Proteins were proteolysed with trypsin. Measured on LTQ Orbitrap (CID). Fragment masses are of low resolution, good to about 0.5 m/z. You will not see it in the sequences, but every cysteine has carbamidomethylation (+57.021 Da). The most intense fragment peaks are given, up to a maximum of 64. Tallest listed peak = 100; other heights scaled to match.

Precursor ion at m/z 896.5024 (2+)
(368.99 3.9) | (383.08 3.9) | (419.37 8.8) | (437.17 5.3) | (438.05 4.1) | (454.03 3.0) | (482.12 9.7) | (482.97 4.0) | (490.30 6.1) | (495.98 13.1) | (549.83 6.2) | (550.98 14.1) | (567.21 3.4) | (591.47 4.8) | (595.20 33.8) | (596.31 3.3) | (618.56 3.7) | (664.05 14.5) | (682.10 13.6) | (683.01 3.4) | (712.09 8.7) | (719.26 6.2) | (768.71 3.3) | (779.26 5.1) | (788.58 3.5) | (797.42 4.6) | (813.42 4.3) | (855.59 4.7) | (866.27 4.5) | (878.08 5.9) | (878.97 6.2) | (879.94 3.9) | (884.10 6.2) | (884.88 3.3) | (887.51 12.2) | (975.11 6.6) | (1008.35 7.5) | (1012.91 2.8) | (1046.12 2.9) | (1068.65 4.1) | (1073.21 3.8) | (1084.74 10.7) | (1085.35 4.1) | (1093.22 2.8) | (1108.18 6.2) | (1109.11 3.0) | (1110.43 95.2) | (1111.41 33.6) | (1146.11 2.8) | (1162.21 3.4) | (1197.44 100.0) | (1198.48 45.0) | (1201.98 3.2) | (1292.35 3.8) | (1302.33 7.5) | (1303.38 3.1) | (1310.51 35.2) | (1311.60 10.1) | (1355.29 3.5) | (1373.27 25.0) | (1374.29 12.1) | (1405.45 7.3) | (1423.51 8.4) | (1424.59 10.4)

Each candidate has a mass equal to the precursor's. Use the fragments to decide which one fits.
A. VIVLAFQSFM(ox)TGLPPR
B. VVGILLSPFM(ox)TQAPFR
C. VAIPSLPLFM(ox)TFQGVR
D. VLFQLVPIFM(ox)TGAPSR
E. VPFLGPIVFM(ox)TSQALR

B
Matched ions (b and y): 5 for A, 20 for B, 1 for C, 2 for D and 2 for E.

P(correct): 99%
Ions assigned: 368.99: b4+; 454.03: a5+; 482.12: b5+; 482.97: b5+ 13C; 567.21: a6+; 595.20: b6+; 596.31: b6+ 13C; 664.05: b7-H2O+; 682.10: b7+; 683.01: b7+ 13C; 712.09: y12++; 719.26: y6+; 768.71: y13++; 779.26: b8+; 797.42: y14++; 866.27: y7+; 887.51: precursor-H2O++; 1093.22: y9-NH3+; 1110.43: y9+; 1111.41: y9+ 13C; 1197.44: y10+; 1198.48: y10+ 13C; 1292.35: y11-H2O+; 1302.33: b12+; 1303.38: b12+ 13C; 1310.51: y11+; 1311.60: y11+ 13C; 1373.27: b13+; 1374.29: b13+ 13C; 1405.45: y12-H2O+; 1423.51: y12+